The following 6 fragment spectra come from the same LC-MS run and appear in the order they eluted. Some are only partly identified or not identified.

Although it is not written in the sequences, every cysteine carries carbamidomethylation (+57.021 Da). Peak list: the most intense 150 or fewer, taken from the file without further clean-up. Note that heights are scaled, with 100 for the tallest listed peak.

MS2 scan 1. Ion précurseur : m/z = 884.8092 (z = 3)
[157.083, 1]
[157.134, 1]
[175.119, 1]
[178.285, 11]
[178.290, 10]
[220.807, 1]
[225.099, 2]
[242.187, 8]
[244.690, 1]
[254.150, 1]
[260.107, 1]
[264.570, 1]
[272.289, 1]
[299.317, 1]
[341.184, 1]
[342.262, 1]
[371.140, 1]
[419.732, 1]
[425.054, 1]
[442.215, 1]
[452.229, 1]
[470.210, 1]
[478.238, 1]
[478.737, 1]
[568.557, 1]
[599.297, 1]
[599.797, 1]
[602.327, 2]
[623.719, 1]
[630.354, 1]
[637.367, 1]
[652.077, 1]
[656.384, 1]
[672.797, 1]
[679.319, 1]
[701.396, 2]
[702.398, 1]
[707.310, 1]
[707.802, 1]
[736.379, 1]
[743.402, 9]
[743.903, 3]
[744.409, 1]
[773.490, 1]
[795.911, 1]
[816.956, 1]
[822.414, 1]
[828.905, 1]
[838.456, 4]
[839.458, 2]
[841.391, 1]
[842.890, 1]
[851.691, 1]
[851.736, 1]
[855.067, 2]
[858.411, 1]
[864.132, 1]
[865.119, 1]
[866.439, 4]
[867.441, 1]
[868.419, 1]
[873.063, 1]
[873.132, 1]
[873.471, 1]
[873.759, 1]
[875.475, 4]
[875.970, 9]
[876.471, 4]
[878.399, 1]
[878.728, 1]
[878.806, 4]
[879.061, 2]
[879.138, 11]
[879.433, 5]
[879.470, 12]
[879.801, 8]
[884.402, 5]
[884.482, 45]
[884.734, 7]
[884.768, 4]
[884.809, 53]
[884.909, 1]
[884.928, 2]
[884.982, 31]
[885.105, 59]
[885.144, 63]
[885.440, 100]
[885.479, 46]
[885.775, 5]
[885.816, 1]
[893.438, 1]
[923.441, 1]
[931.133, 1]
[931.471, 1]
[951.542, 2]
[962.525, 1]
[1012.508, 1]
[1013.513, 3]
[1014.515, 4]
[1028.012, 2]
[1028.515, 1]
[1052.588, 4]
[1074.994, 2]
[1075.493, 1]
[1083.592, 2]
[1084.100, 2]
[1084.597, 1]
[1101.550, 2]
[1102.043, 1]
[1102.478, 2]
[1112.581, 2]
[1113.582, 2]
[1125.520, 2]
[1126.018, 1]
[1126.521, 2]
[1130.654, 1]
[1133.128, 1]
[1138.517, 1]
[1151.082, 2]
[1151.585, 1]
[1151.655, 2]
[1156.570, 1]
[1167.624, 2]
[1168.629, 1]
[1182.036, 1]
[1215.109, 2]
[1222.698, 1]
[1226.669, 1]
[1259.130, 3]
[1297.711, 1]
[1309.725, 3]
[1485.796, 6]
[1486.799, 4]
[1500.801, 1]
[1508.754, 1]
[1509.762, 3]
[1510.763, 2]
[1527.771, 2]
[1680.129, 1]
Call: none found

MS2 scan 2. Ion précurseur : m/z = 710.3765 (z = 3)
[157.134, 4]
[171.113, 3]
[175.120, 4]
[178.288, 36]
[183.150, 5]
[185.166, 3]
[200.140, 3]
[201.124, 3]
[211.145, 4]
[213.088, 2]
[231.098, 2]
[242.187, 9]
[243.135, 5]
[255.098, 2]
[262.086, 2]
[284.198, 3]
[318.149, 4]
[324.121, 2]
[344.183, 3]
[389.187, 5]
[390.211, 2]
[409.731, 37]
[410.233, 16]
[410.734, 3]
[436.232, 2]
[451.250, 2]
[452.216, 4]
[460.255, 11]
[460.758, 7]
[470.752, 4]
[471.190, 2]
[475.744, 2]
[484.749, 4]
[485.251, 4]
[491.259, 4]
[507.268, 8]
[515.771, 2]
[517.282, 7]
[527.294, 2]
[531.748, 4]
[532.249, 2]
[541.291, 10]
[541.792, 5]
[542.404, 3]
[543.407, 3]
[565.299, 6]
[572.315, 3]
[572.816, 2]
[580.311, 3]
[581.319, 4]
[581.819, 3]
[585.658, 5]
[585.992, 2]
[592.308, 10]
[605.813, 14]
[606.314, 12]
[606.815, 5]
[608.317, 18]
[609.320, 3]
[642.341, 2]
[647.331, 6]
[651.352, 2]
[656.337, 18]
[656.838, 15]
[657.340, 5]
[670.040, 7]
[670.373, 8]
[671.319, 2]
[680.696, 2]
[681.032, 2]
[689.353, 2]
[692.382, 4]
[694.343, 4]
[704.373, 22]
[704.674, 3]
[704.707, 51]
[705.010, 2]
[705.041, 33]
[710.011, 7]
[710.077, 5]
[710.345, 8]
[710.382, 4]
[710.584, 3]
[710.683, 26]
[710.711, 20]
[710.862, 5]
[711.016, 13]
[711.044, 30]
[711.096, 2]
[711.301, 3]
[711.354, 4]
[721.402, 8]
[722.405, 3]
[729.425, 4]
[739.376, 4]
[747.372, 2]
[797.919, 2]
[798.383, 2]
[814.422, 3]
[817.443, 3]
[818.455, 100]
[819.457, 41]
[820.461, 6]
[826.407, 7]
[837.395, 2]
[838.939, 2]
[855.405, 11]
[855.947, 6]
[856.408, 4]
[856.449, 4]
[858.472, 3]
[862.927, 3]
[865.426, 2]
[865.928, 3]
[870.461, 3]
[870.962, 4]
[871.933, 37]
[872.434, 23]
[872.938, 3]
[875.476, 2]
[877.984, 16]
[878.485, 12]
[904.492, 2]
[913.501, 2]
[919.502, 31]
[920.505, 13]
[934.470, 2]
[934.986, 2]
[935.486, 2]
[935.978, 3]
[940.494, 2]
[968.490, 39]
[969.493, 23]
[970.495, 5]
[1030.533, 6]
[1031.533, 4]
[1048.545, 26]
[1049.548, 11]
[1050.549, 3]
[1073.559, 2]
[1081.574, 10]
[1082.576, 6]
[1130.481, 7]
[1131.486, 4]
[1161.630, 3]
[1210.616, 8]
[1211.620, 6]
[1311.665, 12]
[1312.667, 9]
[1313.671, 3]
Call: GLM(ox)AKPD(-h2o)GSIIETPITANFR
P(correct): 0.45
Also possible: GLM(ox)AKPDGS(-h2o)IIETPITANFR - 0.45
These differ only in where the modification sits.
Species: Escherichia coli
Interpreted peaks (best match): 171.11 b2, 175.12 y1, 183.15 int PI-CO, 200.14 int AK, 201.12 int SI, 211.15 int PI, 213.09 int ET-H2O, 231.10 int ET, 243.14 int IE, 318.15 b3, 344.18 int IET, 389.19 b4, 409.73 y7++, 410.23 y7++ isotope, 410.73 y7++ 2nd isotope, 436.23 y3, 451.25 y8-H2O++, 452.22 int PD(-h2o)GSI, 460.26 y8++, 460.76 y8++ isotope, 475.74 b10-H2O++, 484.75 b10++, 485.25 b10++ isotope, 507.27 y4, 515.77 y9-H2O++, 517.28 b5, 541.29 b11++, 541.79 b11++ isotope, 565.30 int PD(-h2o)GSII, 572.32 y10-H2O++, 572.82 y10-H2O++ isotope, 581.32 y10++, 581.82 y10++ isotope, 605.81 b12++, 606.31 b12++ isotope, 606.82 b12++ 2nd isotope, 608.32 y5, 609.32 y5 isotope, 647.33 b13-H2O++, 656.34 b13++, 656.84 b13++ isotope, 657.34 b13++ 2nd isotope, 704.37 precursor-H2O+++, 704.71 precursor-NH3+++, 705.04 precursor-NH3+++ isotope, 721.40 y6, 722.41 y6 isotope, 797.92 y15-H2O++, 818.46 y7, 819.46 y7 isotope, 820.46 y7 2nd isotope, 837.40 b9-H2O, 838.94 b17-NH3++, 855.41 b9, 856.41 b9 isotope, 904.49 b10-CH4SO, 919.50 y8, 920.51 y8 isotope, 940.49 a10, 968.49 b10, 969.49 b10 isotope, 970.50 b10 2nd isotope, 1030.53 y9-H2O, 1031.53 y9-H2O isotope, 1048.55 y9, 1049.55 y9 isotope, 1050.55 y9 2nd isotope, 1081.57 b11, 1082.58 b11 isotope, 1161.63 y10, 1210.62 b12, 1211.62 b12 isotope, 1311.67 b13, 1312.67 b13 isotope, 1313.67 b13 2nd isotope

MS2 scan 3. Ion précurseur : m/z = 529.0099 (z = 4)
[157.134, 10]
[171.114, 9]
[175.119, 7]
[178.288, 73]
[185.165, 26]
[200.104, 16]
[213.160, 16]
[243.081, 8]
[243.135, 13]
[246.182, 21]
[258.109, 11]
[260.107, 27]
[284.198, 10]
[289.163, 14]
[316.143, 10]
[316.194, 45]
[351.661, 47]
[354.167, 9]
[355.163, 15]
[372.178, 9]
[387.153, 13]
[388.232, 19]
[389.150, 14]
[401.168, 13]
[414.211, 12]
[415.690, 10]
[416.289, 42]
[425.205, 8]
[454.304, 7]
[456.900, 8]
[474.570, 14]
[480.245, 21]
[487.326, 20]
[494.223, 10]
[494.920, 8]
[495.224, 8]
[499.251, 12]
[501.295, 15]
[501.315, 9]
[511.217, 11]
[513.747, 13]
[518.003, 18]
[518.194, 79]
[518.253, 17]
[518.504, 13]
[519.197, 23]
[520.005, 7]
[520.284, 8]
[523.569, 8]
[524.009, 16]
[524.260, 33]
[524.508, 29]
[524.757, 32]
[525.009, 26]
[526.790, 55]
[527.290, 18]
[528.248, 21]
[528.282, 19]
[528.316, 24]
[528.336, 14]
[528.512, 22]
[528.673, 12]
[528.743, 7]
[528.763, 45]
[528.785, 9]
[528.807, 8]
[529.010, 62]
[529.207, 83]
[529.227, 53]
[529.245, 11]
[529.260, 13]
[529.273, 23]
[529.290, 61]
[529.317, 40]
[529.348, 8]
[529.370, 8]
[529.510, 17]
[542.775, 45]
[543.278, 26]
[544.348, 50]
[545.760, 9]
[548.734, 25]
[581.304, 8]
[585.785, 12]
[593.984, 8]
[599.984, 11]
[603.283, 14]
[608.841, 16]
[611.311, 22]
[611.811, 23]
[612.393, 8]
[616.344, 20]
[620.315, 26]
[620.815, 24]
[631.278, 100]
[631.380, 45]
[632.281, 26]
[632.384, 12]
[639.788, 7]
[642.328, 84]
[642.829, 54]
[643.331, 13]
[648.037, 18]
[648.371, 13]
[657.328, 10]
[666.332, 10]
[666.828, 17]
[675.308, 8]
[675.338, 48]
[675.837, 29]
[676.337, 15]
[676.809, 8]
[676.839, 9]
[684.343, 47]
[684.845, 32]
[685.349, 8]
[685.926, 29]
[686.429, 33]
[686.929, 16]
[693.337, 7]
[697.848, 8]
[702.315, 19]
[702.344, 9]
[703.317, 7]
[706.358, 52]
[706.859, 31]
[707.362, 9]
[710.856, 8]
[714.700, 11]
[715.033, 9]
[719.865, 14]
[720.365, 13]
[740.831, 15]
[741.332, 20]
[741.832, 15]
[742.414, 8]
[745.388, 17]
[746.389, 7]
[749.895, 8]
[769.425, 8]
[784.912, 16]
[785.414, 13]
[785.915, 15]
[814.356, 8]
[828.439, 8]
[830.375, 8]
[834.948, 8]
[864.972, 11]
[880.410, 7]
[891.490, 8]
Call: MQEEIAQLEVTGESGAGLVK with an aluminium ion in place of three protons (+23.958 Da) (unlocalised)
P(correct): 0.90
Species: Escherichia coli
Interpreted peaks: 243.08 b2-NH3, 246.18 y2, 260.11 b2, 316.19 y7++, 354.17 int EEI-H2O, 372.18 int EEI, 387.15 int QEE, 389.15 b3, 416.29 y4, 487.33 y5, 494.22 int QLE(al)V, 518.19 b4, 519.20 b4 isotope, 524.51 precursor-H2O++++, 524.76 precursor-H2O++++ isotope, 525.01 precursor-H2O++++ 2nd isotope, 529.01 precursor++++, 544.35 y6, 585.79 y12++, 603.28 a5, 631.28 b5, 631.38 y7, 632.28 b5 isotope, 632.38 y7 isotope, 642.33 y13++, 642.83 y13++ isotope, 643.33 y13++ 2nd isotope, 697.85 y14-NH3++, 702.32 b6, 703.32 b6 isotope, 706.36 y14++, 706.86 y14++ isotope, 707.36 y14++ 2nd isotope, 742.41 y8-H2O, 830.38 b7

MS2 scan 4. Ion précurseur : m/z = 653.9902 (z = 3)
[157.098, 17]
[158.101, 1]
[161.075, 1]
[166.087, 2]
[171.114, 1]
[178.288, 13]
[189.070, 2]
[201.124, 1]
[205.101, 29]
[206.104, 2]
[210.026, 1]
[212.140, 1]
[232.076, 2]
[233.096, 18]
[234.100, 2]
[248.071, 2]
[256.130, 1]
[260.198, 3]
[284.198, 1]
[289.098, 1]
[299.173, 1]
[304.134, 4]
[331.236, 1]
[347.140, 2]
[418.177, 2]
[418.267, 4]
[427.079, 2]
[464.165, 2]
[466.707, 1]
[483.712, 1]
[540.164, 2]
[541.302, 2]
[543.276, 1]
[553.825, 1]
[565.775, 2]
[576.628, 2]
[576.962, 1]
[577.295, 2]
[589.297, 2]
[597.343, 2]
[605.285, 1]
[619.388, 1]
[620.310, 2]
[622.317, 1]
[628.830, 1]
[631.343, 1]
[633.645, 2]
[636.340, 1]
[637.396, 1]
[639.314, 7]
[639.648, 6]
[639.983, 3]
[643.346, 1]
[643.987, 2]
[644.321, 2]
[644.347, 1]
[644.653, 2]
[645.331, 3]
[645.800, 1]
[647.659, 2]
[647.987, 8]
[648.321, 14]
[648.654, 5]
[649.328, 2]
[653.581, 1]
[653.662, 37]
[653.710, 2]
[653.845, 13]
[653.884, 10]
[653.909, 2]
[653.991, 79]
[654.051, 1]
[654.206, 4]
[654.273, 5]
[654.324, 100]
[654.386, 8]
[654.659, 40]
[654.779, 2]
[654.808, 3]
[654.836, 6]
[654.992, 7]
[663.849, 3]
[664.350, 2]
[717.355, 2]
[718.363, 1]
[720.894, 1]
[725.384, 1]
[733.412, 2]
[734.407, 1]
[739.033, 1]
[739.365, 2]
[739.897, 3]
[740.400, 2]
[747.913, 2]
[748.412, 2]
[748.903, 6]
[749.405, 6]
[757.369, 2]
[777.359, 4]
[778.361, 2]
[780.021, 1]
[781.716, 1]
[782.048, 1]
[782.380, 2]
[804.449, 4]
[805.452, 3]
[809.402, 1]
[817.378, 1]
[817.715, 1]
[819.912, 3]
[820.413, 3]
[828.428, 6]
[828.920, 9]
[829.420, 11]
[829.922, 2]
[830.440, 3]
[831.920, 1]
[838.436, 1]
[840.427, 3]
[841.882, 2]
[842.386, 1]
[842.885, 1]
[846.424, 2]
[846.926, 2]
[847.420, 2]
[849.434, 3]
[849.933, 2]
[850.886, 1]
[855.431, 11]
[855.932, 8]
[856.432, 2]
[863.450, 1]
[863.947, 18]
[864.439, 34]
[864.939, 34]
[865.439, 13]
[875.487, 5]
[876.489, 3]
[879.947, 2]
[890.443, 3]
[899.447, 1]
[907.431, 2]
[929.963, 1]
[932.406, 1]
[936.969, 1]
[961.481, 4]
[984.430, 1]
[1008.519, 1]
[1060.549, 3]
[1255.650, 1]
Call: TMACGIAGLSVAADSLSAIK plus an aluminium ion in place of three protons (+23.958 Da), site not determined
P(correct): 0.90
Species: Escherichia coli
Interpreted peaks: 171.11 int GI, 201.12 y4-NH3++, 205.10 a2, 206.10 a2 isotope, 232.08 int AC, 233.10 b2, 234.10 b2 isotope, 260.20 y2, 289.10 int ACG, 299.17 int GIAG, 304.13 b3, 331.24 y3, 418.27 y4, 464.17 b4, 543.28 y11++, 576.63 y18+++, 576.96 y18+++ isotope, 577.30 y18+++ 2nd isotope, 620.31 y19+++, 647.99 precursor-H2O+++, 648.32 precursor-H2O+++ isotope, 648.65 precursor-H2O+++ 2nd isotope, 653.99 precursor+++, 663.85 y14++, 664.35 y14++ isotope, 739.90 y16-H2O++, 740.40 y16-H2O++ isotope, 748.90 y16++, 749.41 y16++ isotope, 757.37 y7, 819.91 y17-H2O++, 820.41 y17-H2O++ isotope, 828.92 y17++, 829.42 y17++ isotope, 829.92 y17++ 2nd isotope, 855.43 y18-H2O++, 855.93 y18-H2O++ isotope, 856.43 y18-H2O++ 2nd isotope, 864.44 y18++, 864.94 y18++ isotope, 865.44 y18++ 2nd isotope, 899.45 y9, 929.96 y19++, 1255.65 y13

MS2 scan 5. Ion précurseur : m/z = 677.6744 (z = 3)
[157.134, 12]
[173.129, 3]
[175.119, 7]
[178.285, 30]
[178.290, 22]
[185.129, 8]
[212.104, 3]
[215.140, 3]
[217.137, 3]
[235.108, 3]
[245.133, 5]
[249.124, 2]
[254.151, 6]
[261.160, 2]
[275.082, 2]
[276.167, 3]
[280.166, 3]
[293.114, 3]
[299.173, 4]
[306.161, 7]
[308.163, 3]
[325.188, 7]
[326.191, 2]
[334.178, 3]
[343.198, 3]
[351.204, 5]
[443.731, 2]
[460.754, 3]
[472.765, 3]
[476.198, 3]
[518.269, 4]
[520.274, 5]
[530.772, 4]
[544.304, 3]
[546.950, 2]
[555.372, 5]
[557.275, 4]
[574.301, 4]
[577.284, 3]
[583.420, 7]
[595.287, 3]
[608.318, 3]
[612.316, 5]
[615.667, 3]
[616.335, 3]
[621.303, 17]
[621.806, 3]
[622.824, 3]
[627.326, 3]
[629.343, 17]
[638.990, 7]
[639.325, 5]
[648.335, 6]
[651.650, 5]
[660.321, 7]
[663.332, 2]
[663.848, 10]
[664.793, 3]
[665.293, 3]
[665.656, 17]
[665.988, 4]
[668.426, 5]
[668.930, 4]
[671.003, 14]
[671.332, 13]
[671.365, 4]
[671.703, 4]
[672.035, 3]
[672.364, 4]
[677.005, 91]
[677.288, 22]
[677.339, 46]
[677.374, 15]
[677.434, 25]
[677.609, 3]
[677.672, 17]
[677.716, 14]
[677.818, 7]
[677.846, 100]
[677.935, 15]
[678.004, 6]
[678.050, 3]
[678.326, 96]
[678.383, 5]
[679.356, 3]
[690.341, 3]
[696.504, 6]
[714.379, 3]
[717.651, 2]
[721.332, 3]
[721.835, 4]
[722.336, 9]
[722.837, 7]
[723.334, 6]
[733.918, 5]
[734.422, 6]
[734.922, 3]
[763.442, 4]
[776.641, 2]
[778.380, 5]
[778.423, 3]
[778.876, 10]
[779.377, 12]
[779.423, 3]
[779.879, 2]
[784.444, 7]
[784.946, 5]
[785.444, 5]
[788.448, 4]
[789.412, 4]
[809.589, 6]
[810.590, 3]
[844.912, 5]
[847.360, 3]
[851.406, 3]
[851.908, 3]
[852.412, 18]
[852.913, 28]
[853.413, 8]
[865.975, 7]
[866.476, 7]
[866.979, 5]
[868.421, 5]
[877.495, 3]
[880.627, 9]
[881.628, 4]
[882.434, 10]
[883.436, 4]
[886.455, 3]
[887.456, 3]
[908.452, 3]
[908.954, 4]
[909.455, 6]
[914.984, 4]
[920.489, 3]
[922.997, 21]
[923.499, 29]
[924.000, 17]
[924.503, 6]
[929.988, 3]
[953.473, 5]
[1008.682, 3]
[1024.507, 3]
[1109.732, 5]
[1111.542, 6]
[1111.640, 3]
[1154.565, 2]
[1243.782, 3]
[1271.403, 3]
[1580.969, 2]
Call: ASLATESFISAASFQE(me)TTR
P(correct): 0.40
Interpreted peaks: 175.12 y1, 254.15 b3-H2O, 276.17 y2, 325.19 b4-H2O, 326.19 b4-H2O isotope, 343.20 b4, 520.27 y4, 648.34 y5, 660.32 b7, 677.67 precursor+++, 778.38 y6-NH3, 844.91 y15++, 882.43 y7, 883.44 y7 isotope, 953.47 y8, 1024.51 y9, 1111.54 y10

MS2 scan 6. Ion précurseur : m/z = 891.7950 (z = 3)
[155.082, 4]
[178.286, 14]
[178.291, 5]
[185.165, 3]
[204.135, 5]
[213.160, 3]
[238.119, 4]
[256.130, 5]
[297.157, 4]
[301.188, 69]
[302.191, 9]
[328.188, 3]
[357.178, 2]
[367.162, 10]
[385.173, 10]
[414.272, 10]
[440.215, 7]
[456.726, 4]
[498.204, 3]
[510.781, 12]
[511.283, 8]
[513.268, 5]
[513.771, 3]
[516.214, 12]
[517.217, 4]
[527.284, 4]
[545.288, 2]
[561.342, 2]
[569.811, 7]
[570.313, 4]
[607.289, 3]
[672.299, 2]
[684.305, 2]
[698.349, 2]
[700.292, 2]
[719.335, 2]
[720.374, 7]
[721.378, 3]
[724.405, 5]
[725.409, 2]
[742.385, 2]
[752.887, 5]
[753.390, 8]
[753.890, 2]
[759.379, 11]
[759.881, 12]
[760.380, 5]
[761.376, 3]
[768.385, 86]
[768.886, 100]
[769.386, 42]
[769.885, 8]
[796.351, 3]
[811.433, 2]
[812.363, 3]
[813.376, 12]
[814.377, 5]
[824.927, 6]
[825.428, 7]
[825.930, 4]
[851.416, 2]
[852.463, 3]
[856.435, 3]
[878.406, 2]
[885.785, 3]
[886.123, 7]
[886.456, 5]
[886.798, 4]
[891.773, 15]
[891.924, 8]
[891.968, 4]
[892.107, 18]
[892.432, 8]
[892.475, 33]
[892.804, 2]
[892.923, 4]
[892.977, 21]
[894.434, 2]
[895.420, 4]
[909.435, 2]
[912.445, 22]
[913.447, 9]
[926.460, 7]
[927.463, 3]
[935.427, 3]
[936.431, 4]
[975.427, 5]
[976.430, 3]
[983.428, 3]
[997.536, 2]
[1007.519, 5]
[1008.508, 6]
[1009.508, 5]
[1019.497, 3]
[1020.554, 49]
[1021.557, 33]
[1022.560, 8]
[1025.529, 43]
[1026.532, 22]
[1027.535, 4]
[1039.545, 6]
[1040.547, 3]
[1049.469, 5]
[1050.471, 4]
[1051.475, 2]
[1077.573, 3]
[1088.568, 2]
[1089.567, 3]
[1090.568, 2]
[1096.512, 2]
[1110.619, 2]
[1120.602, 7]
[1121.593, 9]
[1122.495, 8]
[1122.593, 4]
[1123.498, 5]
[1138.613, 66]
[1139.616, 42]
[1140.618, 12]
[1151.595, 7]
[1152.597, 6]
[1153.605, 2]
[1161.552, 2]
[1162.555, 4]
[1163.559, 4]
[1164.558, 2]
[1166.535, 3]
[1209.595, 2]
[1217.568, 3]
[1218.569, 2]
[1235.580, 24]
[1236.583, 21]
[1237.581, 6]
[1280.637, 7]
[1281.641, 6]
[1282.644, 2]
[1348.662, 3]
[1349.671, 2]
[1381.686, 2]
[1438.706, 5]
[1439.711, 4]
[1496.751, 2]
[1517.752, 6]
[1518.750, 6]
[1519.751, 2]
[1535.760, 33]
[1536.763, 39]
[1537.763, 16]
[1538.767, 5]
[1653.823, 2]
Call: unassigned

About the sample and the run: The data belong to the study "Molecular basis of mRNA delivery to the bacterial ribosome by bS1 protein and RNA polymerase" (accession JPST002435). The analysed material came from Escherichia coli. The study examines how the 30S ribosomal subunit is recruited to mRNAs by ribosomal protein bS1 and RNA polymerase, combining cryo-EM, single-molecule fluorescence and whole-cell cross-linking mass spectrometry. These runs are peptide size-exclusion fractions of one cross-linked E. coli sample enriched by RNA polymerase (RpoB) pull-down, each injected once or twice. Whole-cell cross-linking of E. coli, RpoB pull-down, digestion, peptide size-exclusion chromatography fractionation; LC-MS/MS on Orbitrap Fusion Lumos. Protease: trypsin. These are HCD spectra acquired on Orbitrap Fusion Lumos.